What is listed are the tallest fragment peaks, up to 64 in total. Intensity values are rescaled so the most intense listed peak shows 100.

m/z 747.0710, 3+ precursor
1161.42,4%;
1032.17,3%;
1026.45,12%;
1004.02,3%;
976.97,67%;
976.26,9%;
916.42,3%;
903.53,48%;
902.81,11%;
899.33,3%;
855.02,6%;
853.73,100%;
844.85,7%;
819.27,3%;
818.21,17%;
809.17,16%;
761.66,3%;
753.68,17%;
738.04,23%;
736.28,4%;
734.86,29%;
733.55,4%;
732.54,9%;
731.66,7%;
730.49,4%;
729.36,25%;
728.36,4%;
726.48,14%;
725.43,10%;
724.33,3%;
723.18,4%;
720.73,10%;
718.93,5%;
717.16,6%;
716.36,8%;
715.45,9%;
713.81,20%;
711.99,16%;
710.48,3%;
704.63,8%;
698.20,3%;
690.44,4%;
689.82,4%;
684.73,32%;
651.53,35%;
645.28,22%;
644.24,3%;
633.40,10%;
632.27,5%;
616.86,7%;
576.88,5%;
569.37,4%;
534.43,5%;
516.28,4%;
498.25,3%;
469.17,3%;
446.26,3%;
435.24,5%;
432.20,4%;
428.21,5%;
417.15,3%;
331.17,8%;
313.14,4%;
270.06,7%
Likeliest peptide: TSVFVAEPK(+57.02)ESFVKGTIQSK, 0.40; TSVFVAEPKE(+57.02)SFVKGTIQSK, 0.25
The fragments leave the site open.
Explained peaks for the first candidate: 270.06 -> b3-H2O; 417.15 -> b4-H2O; 435.24 -> b4; 516.28 -> b5-H2O; 534.43 -> b5; 616.86 -> b11(2+); 633.40 -> y6; 651.53 -> y17(3+); 684.73 -> y18(3+); 690.44 -> b12(2+); 713.81 -> y19(3+); 753.68 -> y13(2+); 809.17 -> y14-H2O(2+); 818.21 -> y14(2+); 853.73 -> y15(2+); 902.81 -> y16(2+); 976.97 -> y17(2+); 1026.45 -> y18(2+)

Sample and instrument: Sample species: Mus musculus. Sample details: strain: C57BL/6J; material: soleus muscle; treatment: hindlimb unloading. The protein sample was treated with trypsin for digestion. Spectra from LTQ Orbitrap Elite. MS2 resolution: low (0.5 m/z tolerance).